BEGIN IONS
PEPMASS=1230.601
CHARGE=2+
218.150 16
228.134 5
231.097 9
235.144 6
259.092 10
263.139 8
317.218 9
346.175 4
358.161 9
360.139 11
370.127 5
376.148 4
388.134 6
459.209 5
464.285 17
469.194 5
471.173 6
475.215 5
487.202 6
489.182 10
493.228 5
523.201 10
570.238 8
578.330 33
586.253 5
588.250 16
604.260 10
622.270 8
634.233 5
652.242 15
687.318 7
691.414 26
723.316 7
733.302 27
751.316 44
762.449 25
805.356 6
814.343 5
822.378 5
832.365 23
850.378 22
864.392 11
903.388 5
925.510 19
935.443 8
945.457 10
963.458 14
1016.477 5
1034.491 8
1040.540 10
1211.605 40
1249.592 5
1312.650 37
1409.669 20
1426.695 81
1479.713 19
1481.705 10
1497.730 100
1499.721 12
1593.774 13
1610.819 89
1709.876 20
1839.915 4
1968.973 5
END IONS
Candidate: VYTEEEVLANTGNDYALNFVAK (99%)
Modified residues: none
Monoisotopic mass: 2459.1856 Da
Cleavages seen: 17 of 21
Protein match: Type I phosphodiesterase/nucleotide pyrophosphatase (Fjoh_0023, A5FP14)
Residues: 428-449
Taxon: Flavobacterium johnsoniae
Residues whose order the peaks leave open: V1-Y2, T3-E4, G12-N13, A21-K22
Fragment matches:
218.150 y2
228.134 int. LN
231.097 int. TE
235.144 a2
259.092 int. EE
263.139 b2
317.218 y3
346.175 b3-H2O
358.161 int. EEV
360.139 int. TEE
370.127 int. EEE-H2O
388.134 int. EEE
464.285 y4
475.215 b4-H2O
487.202 int. EEEV
489.182 int. TEEE
493.228 b4
523.201 int. YTEE
578.330 y5
604.260 b5-H2O
622.270 b5
691.414 y6
723.316 a6
733.302 b6-H2O
751.316 b6
762.449 y7
832.365 b7-H2O
850.378 b7
925.510 y8
945.457 b8-H2O
963.458 b8
1034.491 b9
1040.540 y9
1211.605 y11
1249.592 b11
1312.650 y12
1409.669 y13-NH3
1426.695 y13
1479.713 y14-H2O
1497.730 y14
1593.774 y15-NH3
1610.819 y15
1709.876 y16

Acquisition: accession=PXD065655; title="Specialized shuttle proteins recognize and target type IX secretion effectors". The sample comes from Flavobacterium johnsoniae. Recorded for this sample: strain: CJ1827 (streptomycin-resistant derivative of ATCC 17061); material: cell lysate; medium: Casitone Yeast Extract (CYE); extract: anti-GFP co-immunoprecipitation after DSSO cross-linking. The protease here was trypsin. Instrument used: Q Exactive Plus. Charge deconvolution was applied to those fragments whose charge was readable.